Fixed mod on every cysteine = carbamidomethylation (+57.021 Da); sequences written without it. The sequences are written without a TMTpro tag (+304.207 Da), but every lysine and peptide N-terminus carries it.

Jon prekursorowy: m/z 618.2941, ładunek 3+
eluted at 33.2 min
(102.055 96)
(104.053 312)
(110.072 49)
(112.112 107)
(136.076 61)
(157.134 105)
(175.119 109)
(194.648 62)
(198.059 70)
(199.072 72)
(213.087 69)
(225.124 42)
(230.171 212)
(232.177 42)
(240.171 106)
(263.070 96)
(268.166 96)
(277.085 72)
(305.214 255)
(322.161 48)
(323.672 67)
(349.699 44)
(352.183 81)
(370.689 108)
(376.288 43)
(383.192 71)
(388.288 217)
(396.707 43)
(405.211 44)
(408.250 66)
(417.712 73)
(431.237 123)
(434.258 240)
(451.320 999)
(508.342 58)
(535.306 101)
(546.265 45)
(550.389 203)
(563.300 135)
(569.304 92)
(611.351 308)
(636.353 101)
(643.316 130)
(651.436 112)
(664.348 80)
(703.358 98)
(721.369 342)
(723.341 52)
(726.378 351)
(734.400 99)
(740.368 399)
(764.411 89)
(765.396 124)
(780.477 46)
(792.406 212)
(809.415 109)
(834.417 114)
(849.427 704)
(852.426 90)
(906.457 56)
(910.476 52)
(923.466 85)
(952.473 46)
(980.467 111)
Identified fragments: y1 +K (451.32); y2 +C (611.35); y3 +D (726.38); b1 +E (434.26); b2 +E (563.30); b3 +T (664.35); b4 +G (721.37); b5 +A (792.41); b6 +G (849.43); b7 +M (980.47); y4-CH4SO (809.42); b4-H2O (703.36); a2 (535.31); a3 (636.35); a5 (764.41); a7 (952.47); internal-M(ox)D (263.07); imm E (102.06); imm M (104.05); cleaved tag (305.21)
Sequences that fit:
* EETGAGMM(ox)DCK (90%)
* EETGAGM(ox)MDCK (5%)
The doubt is over which residue is modified.
Molecular formula: C62[13C]14H127N15[15N]4O27S3
Calculated mass: 1851.8662 Da
Error: -3.1 ppm
Explained intensity: 54%
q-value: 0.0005
Residues the ladder does not order: none

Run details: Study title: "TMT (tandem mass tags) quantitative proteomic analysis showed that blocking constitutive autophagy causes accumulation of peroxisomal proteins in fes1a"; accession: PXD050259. The sample analysed here came from Arabidopsis thaliana. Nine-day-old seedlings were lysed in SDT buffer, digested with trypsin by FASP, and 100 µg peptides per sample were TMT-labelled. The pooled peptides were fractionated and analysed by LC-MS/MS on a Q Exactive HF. The sample was digested using trypsin. Mass spectrometer: Q Exactive HF. Fragmentation method: HCD.